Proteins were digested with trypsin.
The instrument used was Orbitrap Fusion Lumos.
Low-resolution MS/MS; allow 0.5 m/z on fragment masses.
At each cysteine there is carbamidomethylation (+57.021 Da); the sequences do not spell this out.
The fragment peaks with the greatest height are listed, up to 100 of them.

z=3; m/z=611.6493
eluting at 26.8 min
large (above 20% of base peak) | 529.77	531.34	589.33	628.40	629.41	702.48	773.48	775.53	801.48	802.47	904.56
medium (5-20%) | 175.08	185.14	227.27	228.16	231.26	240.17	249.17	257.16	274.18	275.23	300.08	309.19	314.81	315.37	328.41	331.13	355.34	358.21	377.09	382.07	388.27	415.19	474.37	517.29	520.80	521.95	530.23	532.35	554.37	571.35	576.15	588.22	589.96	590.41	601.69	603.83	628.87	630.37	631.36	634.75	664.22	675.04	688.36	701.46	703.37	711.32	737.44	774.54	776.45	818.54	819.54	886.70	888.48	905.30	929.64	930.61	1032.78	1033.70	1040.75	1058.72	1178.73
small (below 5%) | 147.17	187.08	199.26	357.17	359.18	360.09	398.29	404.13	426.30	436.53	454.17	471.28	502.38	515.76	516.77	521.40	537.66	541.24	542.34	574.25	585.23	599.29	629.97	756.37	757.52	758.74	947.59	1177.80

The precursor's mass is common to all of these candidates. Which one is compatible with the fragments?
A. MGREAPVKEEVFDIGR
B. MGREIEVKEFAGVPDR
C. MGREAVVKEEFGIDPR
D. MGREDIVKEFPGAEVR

Answer: D
The b and y ions that match come to 3 for A, 3 for B, 3 for C and 17 for D.

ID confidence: 0.99
Matched peaks:
- y1, 175.08
- y2, 274.18
- y6²⁺, 314.81
- y7²⁺, 388.27
- b9²⁺, 529.77
- y5, 531.34
- y5 isotope, 532.35
- b5-H2O, 571.35
- b5, 589.33
- y6, 628.40
- b6, 702.48
- b6 isotope, 703.37
- y7-H2O, 757.52
- a7, 773.48
- y7, 775.53
- y7 isotope, 776.45
- b7, 801.48
- b7 isotope, 802.47
- y8, 904.56
- b8, 929.64
- y9, 1032.78
- y9 isotope, 1033.70
- b9, 1058.72